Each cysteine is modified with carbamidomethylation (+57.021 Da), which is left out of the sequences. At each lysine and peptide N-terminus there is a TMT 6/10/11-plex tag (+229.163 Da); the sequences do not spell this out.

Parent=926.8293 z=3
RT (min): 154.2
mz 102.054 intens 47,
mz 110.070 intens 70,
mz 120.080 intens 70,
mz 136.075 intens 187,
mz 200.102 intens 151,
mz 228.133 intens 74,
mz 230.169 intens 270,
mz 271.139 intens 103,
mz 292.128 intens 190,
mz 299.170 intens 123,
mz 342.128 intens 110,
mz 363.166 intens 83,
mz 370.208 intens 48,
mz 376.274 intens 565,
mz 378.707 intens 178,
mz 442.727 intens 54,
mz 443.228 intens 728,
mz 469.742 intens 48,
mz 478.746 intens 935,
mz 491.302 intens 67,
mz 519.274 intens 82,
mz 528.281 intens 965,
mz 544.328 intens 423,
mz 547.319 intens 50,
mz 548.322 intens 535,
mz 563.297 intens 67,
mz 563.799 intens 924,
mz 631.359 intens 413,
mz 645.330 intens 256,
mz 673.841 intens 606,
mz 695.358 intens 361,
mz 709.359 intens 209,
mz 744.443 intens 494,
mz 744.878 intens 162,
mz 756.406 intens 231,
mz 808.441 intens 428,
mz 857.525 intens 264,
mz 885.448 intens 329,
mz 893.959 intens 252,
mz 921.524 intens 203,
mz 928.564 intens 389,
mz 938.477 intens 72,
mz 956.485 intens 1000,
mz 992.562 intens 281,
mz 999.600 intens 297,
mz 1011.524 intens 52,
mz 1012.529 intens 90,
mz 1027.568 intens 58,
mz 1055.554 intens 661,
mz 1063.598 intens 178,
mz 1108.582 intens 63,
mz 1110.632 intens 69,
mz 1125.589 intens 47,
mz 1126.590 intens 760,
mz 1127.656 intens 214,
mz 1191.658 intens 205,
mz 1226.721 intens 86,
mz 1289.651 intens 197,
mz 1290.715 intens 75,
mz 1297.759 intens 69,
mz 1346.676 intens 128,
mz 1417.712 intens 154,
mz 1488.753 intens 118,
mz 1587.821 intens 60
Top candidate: SINPDEAVAYGAAVQAAILM(ox)GDK
ID confidence: very high, 99%
Explained intensity: 64% | Bonds covered: 19 of 22 | Measured neutral mass: 2777.466 Da | Order not fixed by the main ion series: S1-N3, P4-D5
Labelled peaks:
mz 102.054 intens 47 [imm E],
mz 110.070 intens 70 [n/a],
mz 120.080 intens 70 [n/a],
mz 136.075 intens 187 [imm Y],
mz 200.102 intens 151 [int(QA)],
mz 228.133 intens 74 [int(IN)],
mz 230.169 intens 270 [whole tag],
mz 271.139 intens 103 [int(QAA)],
mz 292.128 intens 190 [int(AYG)],
mz 299.170 intens 123 [int(AVQ)],
mz 342.128 intens 110 [int(PDE)],
mz 363.166 intens 83 [int(AYGA)],
mz 370.208 intens 48 [int(AAVQ)],
mz 376.274 intens 565 [y1],
mz 378.707 intens 178 [n/a],
mz 442.727 intens 54 [n/a],
mz 443.228 intens 728 [n/a],
mz 469.742 intens 48 [n/a],
mz 478.746 intens 935 [n/a],
mz 491.302 intens 67 [y2],
mz 519.274 intens 82 [n/a],
mz 528.281 intens 965 [n/a],
mz 544.328 intens 423 [b3],
mz 547.319 intens 50 [n/a],
mz 548.322 intens 535 [y3],
mz 563.297 intens 67 [n/a],
mz 563.799 intens 924 [n/a],
mz 631.359 intens 413 [y4-CH4SO],
mz 645.330 intens 256 [n/a],
mz 673.841 intens 606 [n/a],
mz 695.358 intens 361 [y4],
mz 709.359 intens 209 [n/a],
mz 744.443 intens 494 [y5-CH4SO],
mz 744.878 intens 162 [n/a],
mz 756.406 intens 231 [b5],
mz 808.441 intens 428 [y5],
mz 857.525 intens 264 [y6-CH4SO],
mz 885.448 intens 329 [b6],
mz 893.959 intens 252 [n/a],
mz 921.524 intens 203 [y6],
mz 928.564 intens 389 [y7-CH4SO],
mz 938.477 intens 72 [b7-H2O],
mz 956.485 intens 1000 [b7],
mz 992.562 intens 281 [y7],
mz 999.600 intens 297 [y8-CH4SO],
mz 1011.524 intens 52 [n/a],
mz 1012.529 intens 90 [n/a],
mz 1027.568 intens 58 [n/a],
mz 1055.554 intens 661 [b8],
mz 1063.598 intens 178 [y8],
mz 1108.582 intens 63 [b9-H2O],
mz 1110.632 intens 69 [n/a],
mz 1125.589 intens 47 [n/a],
mz 1126.590 intens 760 [b9],
mz 1127.656 intens 214 [y9-CH4SO],
mz 1191.658 intens 205 [y9],
mz 1226.721 intens 86 [y10-CH4SO],
mz 1289.651 intens 197 [b10],
mz 1290.715 intens 75 [y10],
mz 1297.759 intens 69 [y11-CH4SO],
mz 1346.676 intens 128 [b11],
mz 1417.712 intens 154 [b12],
mz 1488.753 intens 118 [b13],
mz 1587.821 intens 60 [b14]

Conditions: The analysed material came from Felis catus. Proteins were proteolysed with trypsin. Spectra were acquired on Orbitrap Fusion Lumos.